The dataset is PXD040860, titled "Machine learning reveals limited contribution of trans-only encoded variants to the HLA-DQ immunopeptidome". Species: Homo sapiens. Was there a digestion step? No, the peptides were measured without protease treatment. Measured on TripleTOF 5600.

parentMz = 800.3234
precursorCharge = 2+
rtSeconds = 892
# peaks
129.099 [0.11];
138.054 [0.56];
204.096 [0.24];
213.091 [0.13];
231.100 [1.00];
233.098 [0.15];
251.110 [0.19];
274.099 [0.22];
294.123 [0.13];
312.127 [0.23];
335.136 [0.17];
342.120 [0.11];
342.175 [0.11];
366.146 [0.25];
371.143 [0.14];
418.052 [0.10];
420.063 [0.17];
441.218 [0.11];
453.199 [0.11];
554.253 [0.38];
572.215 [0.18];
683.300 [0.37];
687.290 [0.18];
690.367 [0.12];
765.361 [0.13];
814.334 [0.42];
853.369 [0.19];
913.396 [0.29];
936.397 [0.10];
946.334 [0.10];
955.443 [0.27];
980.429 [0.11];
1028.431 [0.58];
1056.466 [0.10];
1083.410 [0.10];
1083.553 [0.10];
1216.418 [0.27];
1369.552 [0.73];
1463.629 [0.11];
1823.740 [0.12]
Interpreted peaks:
ion	m/z
y2+	231.10
y5+	572.22
b3+	312.13
b5+	554.25
b6+	683.30
b7+	814.33
b8+	913.40
b9+	1028.43
b12+	1369.55
b3-H2O+	294.12
Putative peptide: SSHLEEMVDPEDPD
Certainty: very high, 99%
Modifications: none
Mass error: -5.2 ppm
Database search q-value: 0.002
Protein: Interferon alpha/beta receptor 2 (IFNAR2, P48551)
Position in protein: 450-463
Order not fixed by the main ion series: S1-H3, L4-E5, P10-D12, P13-D14